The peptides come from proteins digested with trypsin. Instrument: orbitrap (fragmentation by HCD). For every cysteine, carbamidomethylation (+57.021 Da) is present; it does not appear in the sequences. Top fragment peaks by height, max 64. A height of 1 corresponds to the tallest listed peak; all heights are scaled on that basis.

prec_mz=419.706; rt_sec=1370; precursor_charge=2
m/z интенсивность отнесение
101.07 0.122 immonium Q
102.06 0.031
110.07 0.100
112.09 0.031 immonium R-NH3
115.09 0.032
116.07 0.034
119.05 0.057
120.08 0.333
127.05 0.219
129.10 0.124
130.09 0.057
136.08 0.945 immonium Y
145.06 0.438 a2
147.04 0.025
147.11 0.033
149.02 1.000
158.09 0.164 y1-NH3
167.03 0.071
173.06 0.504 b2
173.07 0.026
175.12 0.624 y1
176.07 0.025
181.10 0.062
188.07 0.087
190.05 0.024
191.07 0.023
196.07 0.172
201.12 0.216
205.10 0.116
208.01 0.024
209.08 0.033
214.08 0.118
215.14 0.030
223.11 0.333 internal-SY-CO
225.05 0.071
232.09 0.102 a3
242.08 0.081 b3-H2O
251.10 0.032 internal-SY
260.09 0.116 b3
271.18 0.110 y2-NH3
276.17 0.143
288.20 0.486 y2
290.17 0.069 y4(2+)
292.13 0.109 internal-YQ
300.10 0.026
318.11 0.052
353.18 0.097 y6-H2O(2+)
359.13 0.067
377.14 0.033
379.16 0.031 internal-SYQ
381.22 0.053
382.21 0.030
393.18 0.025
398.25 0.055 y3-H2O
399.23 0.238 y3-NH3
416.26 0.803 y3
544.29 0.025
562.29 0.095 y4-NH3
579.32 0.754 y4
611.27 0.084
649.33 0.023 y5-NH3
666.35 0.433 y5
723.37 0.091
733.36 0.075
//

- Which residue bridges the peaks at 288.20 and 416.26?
  The match is glutamine (Q): gap 128.06, residue mass 128.06.

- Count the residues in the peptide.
  The peptide has 7 residues.

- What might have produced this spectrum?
  DGSYQLR (99%)

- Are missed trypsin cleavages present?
  Missed cleavages: none.

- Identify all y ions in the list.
  y1, y2, y3, y4 and y5.

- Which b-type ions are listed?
  b2 and b3.

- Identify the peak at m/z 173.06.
  What appears at m/z 173.06 is b2, namely the first 2 residues (DG), charge 1+.